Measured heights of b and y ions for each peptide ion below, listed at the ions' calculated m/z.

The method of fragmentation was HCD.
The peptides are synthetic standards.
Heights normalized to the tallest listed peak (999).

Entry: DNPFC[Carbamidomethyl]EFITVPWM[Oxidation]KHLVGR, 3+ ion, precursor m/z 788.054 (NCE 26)
175.119 57 y1+
230.077 396 b2+
232.140 56 y2+
327.130 68 b3+
474.198 94 b4+
570.311 691 y9++
619.845 132 y10++
670.369 347 y11++
726.911 447 y12++
800.445 269 y13++
864.966 477 y14++
910.340 60 b7+
944.982 999 y15++
1018.516 589 y16++
1067.042 944 y17++
1139.614 347 y9+

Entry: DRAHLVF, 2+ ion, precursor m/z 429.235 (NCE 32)
166.086 103 y1+
240.619 218 b4++
265.155 79 y2+
272.135 14 b2+
297.161 306 b5++
343.172 14 b3+
346.696 50 b6++
371.722 2 y6++
480.231 999 b4+
515.298 1 y4+
593.315 369 b5+
692.384 33 b6+

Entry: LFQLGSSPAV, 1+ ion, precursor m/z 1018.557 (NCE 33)
118.086 5 y1+
189.123 57 y2+
261.160 319 b2+
286.176 864 y3+
373.208 246 y4+
389.218 999 b3+
460.240 7 y5+
502.302 122 b4+
517.262 20 y6+
559.324 109 b5+
630.346 108 y7+
646.356 48 b6+
733.388 45 b7+
758.404 12 y8+
901.478 10 b9+

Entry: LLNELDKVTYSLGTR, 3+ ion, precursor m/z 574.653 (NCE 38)
175.119 154 y1+
223.640 7 y4++
227.175 219 b2+
276.167 35 y2+
333.188 287 y3+
341.218 54 b3+
348.687 4 y6++
446.272 215 y4+
470.261 69 b4+
512.793 67 y9++
513.795 6 b9++
533.304 537 y5+
570.306 37 y10++
583.345 11 b5+
626.848 46 y11++
691.370 44 y12++
696.367 468 y6+
698.372 30 b6+
748.391 110 y13++
797.415 999 y7+
804.933 42 y14++
826.467 16 b7+
896.484 590 y8+
925.535 27 b8+
1024.579 195 y9+
1026.583 24 b9+
1139.605 260 y10+
1252.690 74 y11+
1381.732 8 y12+

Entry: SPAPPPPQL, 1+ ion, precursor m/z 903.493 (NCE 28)
185.092 6 b2+
256.129 12 b3+
260.160 3 y2+
353.182 43 b4+
357.213 38 y3+
450.235 57 b5+
454.266 285 y4+
547.287 36 b6+
551.319 414 y5+
644.340 3 b7+
648.372 999 y6+
719.409 102 y7+
772.399 23 b8+
816.461 3 y8+

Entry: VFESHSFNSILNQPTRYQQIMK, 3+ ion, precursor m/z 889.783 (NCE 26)
147.113 352 y1+
247.144 256 b2+
278.153 464 y2+
600.278 340 b5+
687.310 198 b6+
752.365 152 b13++
834.378 176 b7+
860.464 148 y14++
917.486 140 y15++
991.020 579 y16++
1034.536 999 y17++
1075.027 202 b18++
1103.065 435 y18++
1139.056 406 b19++
1146.581 464 y19++
1164.619 210 y9+
1195.598 336 b20++
1211.103 389 y20++
1261.621 431 b11+

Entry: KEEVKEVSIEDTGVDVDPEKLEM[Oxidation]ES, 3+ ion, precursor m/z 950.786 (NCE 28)
106.050 38 y1+
235.092 55 y2+
258.145 57 b2+
382.128 190 y3+
387.187 84 b3+
486.256 208 b4+
489.726 112 y8++
511.170 74 y4+
643.827 227 b11++
694.351 176 b12++
722.862 362 b13++
743.393 93 b6+
752.349 118 y6+
772.396 294 b14++
829.910 772 b15++
842.462 294 b7+
879.444 192 b16++
929.494 227 b8+
936.957 535 b17++
978.445 999 y8+
1042.578 104 b9+
1093.472 410 y9+
1170.594 107 b21++
1171.620 145 b10+
1192.540 118 y10+
1235.116 70 b22++
1286.647 118 b11+
1307.567 271 y11+

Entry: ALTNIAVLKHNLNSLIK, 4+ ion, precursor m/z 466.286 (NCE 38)
147.113 999 y1+
185.128 877 b2+
187.144 213 y3++
260.197 608 y2+
286.176 72 b3+
373.281 103 y3+
400.219 273 b4+
460.313 288 y4+
469.775 692 y8++
513.303 134 b5+
533.822 414 y9++
574.356 328 y5+
590.364 350 y10++
639.898 361 y11++
675.417 648 y12++
687.440 272 y6+
731.959 202 y13++
745.428 49 b14++
788.980 69 y14++
801.483 487 y7+
938.542 979 y8+
1066.637 281 y9+
1179.721 157 y10+

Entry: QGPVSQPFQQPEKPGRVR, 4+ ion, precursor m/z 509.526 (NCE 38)
175.119 223 y1+
186.087 49 b2+
274.187 23 y2+
283.140 43 b3+
292.685 84 y5++
313.523 59 y8+++
356.732 289 y6++
382.208 88 b4+
421.254 62 y7++
430.288 14 y3+
469.241 54 b5+
469.780 999 y8++
480.269 183 y12+++
533.809 165 y9++
584.363 207 y5+
597.299 142 b6+
597.839 465 y10++
671.373 414 y11++
712.458 59 y6+
719.899 734 y12++
827.445 59 y14++
938.553 137 y8+
1066.612 20 y9+

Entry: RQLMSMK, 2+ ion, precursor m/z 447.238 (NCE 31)
147.113 705 y1+
265.149 24 b4++
278.153 210 y2+
285.167 64 b2+
308.665 95 b5++
365.185 142 y3+
398.251 241 b3+
496.226 48 y4+
529.292 390 b4+
609.310 29 y5+
616.324 999 b5+
737.368 29 y6+
747.364 549 b6+

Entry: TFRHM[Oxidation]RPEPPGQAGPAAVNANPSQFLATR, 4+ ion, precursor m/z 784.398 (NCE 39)
175.119 313 y1+
276.167 71 y2+
347.204 198 y3+
390.194 27 b9+++
405.224 69 b3+
441.552 18 b11+++
460.288 116 y4+
484.238 107 b12+++
507.918 90 b13+++
526.925 81 b14+++
536.261 61 b8++
542.283 19 b4+
552.793 17 y10++
559.276 34 b15+++
584.788 42 b9++
607.356 238 y5+
661.825 142 b11++
725.854 355 b12++
730.386 35 y14++
735.415 250 y6+
761.373 74 b13++
789.883 999 b14++
822.447 255 y7+
838.410 24 b15++
842.942 82 y17++
845.420 27 b6+
873.928 172 b16++
909.447 199 b17++
919.500 940 y8+
958.981 35 b18++
984.008 72 y20++
1016.003 30 b19++
1033.542 234 y9+
1071.515 45 b8+
1104.580 92 y10+
1218.623 121 y11+
1317.691 28 y12+

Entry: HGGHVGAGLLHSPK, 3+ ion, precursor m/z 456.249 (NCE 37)
147.113 176 y1+
195.088 405 b2+
234.632 19 y4++
244.166 430 y2+
244.622 103 b5++
252.109 236 b3+
273.133 346 b6++
291.174 15 y5++
308.651 90 b7++
331.198 215 y3+
337.162 334 b8++
347.716 5 y6++
376.227 13 y7++
389.168 999 b4+
393.704 130 b9++
411.745 9 y8++
440.256 13 y9++
450.246 182 b10++
468.257 110 y4+
488.236 64 b5+
518.775 9 b11++
545.258 41 b6+
562.291 12 b12++
581.341 77 y5+
615.341 9 y13++
616.295 35 b7+
673.316 108 b8+
694.425 21 y6+
751.446 72 y7+
786.401 141 b9+
822.483 31 y8+
879.505 110 y9+
899.485 153 b10+
978.573 9 y10+

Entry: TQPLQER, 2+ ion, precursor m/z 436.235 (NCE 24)
175.119 23 y1+
230.114 353 b2+
304.162 9 y2+
321.682 209 y5++
432.220 30 y3+
545.304 20 y4+
642.357 999 y5+